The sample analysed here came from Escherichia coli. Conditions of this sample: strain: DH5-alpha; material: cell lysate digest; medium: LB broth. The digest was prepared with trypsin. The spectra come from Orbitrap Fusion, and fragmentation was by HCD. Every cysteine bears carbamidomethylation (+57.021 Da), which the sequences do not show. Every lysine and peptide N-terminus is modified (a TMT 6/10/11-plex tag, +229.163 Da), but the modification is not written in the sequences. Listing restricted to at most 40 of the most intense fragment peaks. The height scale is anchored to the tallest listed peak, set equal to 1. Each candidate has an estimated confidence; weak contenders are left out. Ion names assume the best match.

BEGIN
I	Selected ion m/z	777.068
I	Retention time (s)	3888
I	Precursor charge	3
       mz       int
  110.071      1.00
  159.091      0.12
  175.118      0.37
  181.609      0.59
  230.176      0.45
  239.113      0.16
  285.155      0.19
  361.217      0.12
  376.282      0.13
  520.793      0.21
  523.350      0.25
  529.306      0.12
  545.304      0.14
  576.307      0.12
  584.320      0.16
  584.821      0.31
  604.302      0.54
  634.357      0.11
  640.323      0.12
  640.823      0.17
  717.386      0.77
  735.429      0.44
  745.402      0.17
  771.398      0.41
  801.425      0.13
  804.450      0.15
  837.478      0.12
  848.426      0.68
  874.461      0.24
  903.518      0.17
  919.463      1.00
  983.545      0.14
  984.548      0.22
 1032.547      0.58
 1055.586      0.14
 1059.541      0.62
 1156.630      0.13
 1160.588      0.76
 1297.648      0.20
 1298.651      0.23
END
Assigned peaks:
y1 +R	175.118
y4 +QIE	545.304
y7 +SLE	874.461
y9 +GQ	1059.541
y10 +T	1160.588
y11 +H	1297.648
b1 +M	361.217
b3 +NE	604.302
b4 +L	717.386
b5 +M	848.426
b6 +A	919.463
b7 +L	1032.547
y11-H2O++	640.323
y11-NH3++	640.823
a3	576.307
p-NH3+++	771.398
int. HT	239.113
immonium H	110.071
y11 M+1	1298.651
First choice: MNELMALHTGQSLEQIER - very high
PTMs: only the fixed ones
Elemental formula: C95[13C]4H166N27[15N]O32S2
Calculated mass: 2328.1769 Da
Bond coverage: 11 of 17
Taxon: Escherichia coli
Observed mass: 2328.182 Da
Order not shown by the fragments: N2-E3, G10-Q11, S12-E14, Q15-E17